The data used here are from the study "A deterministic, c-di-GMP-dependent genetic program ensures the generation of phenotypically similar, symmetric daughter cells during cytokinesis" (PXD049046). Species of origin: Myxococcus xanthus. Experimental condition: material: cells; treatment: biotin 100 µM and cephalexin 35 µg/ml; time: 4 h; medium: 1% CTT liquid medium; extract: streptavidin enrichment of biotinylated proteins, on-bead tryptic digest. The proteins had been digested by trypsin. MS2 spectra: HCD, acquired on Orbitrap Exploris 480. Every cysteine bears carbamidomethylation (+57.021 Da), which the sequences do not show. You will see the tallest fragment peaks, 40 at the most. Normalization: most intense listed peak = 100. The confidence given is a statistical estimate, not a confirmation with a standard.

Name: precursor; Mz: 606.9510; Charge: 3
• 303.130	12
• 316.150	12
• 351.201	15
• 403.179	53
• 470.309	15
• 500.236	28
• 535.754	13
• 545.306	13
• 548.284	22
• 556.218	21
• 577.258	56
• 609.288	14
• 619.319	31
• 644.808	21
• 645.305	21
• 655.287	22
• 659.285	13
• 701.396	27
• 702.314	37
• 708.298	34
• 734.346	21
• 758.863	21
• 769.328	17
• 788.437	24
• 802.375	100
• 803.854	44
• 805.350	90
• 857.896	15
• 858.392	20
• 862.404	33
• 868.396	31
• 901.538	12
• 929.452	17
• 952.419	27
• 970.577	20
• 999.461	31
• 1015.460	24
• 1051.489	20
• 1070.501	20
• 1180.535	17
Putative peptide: SQSLDAFAHQDAPFER
Confidence: 0.99
Formula: C79H115N23O27; Precursor error: -1.2 ppm; Bond coverage: 11 of 15
Annotation: 802.375: y14^2 | 702.314: y12^2 | 862.404: y7 | 619.319: y5 | 999.461: y8 | 500.236: y8^2 | 548.284: y4 | 645.305: y11^2 isotope | 644.808: y11^2 | 734.346: y6 | 758.863: y13^2 | 858.392: y15-17^2 isotope | 1070.501: y9 | 857.896: y15-17^2 | 609.288: y10^2 | 535.754: y9^2 | 303.130: b3 | 316.150: int SLD